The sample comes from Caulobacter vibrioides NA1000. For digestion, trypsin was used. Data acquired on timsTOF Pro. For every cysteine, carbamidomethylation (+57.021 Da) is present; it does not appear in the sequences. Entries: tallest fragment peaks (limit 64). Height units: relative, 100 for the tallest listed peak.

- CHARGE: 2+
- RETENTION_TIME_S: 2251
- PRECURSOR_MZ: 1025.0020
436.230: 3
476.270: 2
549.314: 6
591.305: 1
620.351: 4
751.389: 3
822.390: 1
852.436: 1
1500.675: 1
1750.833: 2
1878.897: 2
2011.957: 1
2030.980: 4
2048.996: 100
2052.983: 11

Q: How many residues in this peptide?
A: 18 residues in total.

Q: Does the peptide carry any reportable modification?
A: No, none to report.

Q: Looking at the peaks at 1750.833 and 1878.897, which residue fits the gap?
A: A difference of 128.064 is observed; it matches glutamine (Q), residue mass 128.059.

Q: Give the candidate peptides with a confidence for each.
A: GIQHLAMTTDNIYDTVEK (confidence 99%)

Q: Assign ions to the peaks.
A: 2048.996 precursor | 549.314 b5 | 620.351 b6 | 436.230 b4 | 751.389 b7 | 476.270 y4 | 1750.833 y15 | 1878.897 y16 | 852.436 b8 | 1500.675 y13 | 591.305 y5

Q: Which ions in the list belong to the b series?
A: b4, b5, b6, b7 and b8.

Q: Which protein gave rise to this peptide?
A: 4-hydroxyphenylpyruvate dioxygenase (CCNA_02616, A0A0H3CB33), residues 239 to 256.

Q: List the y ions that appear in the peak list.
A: y4, y5, y13, y15 and y16.